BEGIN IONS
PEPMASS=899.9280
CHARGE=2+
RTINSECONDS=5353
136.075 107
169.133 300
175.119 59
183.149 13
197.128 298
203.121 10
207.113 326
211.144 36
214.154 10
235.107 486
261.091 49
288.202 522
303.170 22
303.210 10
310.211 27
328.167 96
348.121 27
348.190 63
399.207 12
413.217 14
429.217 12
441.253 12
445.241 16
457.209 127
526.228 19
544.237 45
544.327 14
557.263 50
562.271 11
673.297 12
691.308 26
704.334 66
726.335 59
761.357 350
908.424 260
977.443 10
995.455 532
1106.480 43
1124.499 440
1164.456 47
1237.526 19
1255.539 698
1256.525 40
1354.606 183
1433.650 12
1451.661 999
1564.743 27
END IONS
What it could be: {"AYLPVMESFGFN[Ammonia-loss]GDLR": "likely"}
Ions assigned: imm Y 136.08, int(PV-CO) 169.13, y1 175.12, int(LP-CO) 183.15, int(PV) 197.13, a2 207.11, int(LP) 211.14, b2 235.11, int(ME) 261.09, y2 288.20, int(LPV) 310.21, int(PVM) 328.17, int(MES) 348.12, b3 348.19, int(LPVM) 441.25, b4 445.24, int(PVME) 457.21, y5 557.26, int(PVMESF) 691.31, y6 704.33, y13++ 726.34, y7 761.36, y8 908.42, y9-H2O 977.44, y9 995.46, y10-H2O 1106.48, y10 1124.50, y11-H2O 1237.53, y11 1255.54, y12 1354.61, y13-H2O 1433.65, y13 1451.66, y14 1564.74

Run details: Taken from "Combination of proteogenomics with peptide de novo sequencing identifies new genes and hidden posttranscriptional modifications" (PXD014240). Sample organism: Sordaria macrospora. Sample conditions: strain: R19027 (wild type); genotype: wild type; genome: PRJNA391581; material: mycelium; time: 7 days; medium: BMM liquid medium; method: trypsin digestion, pH 8. Cleavage enzyme: trypsin.